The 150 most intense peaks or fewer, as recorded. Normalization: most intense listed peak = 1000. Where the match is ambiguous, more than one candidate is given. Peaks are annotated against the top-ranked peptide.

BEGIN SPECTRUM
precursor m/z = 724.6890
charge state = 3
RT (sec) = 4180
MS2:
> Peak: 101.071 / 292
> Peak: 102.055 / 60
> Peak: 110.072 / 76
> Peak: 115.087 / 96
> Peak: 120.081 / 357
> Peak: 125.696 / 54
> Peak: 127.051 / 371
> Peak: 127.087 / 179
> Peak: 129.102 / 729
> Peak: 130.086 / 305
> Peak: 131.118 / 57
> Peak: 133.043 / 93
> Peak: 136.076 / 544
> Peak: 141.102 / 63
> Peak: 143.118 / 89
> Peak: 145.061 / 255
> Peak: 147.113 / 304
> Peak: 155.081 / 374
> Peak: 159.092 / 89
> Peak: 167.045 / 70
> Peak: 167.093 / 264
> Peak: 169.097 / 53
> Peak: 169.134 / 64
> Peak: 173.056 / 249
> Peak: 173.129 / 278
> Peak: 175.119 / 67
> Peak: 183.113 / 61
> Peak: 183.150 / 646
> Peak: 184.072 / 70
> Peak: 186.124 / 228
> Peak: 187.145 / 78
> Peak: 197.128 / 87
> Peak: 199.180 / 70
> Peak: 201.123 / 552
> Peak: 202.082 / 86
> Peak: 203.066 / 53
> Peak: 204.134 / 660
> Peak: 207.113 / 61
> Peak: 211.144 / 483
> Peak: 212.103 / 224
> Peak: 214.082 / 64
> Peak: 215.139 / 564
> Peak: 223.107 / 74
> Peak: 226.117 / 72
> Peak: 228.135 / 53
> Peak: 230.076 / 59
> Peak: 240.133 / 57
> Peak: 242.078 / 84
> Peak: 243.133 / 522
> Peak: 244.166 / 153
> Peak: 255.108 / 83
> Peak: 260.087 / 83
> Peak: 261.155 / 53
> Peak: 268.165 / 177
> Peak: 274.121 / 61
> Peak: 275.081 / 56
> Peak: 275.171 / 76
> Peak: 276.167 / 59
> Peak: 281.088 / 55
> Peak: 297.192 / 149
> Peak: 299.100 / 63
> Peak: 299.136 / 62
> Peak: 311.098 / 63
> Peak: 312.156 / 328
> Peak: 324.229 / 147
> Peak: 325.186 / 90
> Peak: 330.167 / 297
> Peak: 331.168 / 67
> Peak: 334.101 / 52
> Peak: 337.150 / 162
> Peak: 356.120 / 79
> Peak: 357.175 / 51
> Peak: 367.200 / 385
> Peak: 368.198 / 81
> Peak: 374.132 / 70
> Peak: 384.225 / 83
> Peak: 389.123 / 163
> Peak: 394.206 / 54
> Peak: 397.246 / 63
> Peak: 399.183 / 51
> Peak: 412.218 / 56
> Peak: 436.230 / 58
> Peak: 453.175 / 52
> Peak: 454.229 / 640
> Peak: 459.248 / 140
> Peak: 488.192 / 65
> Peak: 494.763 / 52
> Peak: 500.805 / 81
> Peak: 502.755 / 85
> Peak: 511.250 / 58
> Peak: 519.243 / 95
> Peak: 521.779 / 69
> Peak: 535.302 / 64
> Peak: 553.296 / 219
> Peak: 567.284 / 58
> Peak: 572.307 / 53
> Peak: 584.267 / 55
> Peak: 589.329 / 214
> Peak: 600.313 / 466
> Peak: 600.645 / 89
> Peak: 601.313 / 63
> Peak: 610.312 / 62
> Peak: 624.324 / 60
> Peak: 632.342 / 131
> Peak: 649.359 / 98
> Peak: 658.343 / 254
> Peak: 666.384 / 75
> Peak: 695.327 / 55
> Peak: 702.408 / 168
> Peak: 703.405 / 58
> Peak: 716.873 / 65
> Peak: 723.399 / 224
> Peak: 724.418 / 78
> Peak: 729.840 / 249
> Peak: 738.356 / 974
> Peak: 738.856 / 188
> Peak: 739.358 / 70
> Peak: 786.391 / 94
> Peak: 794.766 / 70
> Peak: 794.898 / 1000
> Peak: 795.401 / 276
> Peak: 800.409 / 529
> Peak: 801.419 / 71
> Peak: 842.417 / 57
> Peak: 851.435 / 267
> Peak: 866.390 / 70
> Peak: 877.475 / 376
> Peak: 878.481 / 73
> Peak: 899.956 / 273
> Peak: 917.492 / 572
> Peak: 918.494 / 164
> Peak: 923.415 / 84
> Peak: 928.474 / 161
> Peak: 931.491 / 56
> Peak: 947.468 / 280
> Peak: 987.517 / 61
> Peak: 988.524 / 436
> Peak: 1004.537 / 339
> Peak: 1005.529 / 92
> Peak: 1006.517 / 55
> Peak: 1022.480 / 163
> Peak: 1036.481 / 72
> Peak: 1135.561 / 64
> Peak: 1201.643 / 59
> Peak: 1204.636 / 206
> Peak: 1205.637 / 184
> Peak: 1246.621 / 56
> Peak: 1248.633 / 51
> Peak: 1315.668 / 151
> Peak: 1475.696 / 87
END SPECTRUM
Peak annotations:
  147.113 y1
  204.134 y2
  367.200 y3
  454.229 y4
  553.296 y5
  666.384 y6
  917.492 y8
  459.248 y8++
  988.524 y9
  494.763 y9++
  1201.643 y11
  1315.668 y12
  658.343 y12++
  1475.696 y13
  738.356 y13++
  794.898 y14++
  851.435 y15++
  899.956 y16++
  928.474 y17++
  173.056 b2
  260.087 b3
  374.132 b5
  584.267 b7
  129.102 y1-H2O
  130.086 y1-NH3
  186.124 y2-H2O
  649.359 y6-NH3
  325.186 y6-NH3++
  535.302 y10-H2O++
  729.840 y13-NH3++
  786.391 y14-NH3++
  242.078 b3-H2O
  299.100 b4-H2O
  356.120 b5-H2O
  453.175 b6-H2O
  145.061 a2
  127.087 internal GP-CO
  155.081 internal GP
  183.150 internal PL-CO
  184.072 internal SGG-H2O
  202.082 internal SGG
  203.066 internal DS
  211.144 internal PL
  212.103 internal GGP
  268.165 internal GPL
  274.121 internal LC[+57.0215]
  275.081 internal C[+57.0215]N
  299.136 internal SGGP
  324.229 internal PLL
  389.123 internal C[+57.0215]NN
  436.230 internal AH[+57.0215]GI
  488.192 internal C[+57.0215]NNV
  110.072 imm. H
  133.043 imm. C(cam)
  136.076 imm. Y
  738.856 y13++ M+1
  739.358 y13++ M+2
  795.401 y14++ M+1
  918.494 y8 M+1
Candidate: GDSGGPLLC[+57.0215]NNVAH[+57.0215]GIVSYGK - leaning
Measured neutral mass: 2171.045 Da

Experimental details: Species listed for the study: Mycobacterium tuberculosis and Homo sapiens. Sample details: extract: FASP tryptic digest. Proteins were digested with trypsin. Spectra were acquired by HCD fragmentation; the instrument was Q Exactive.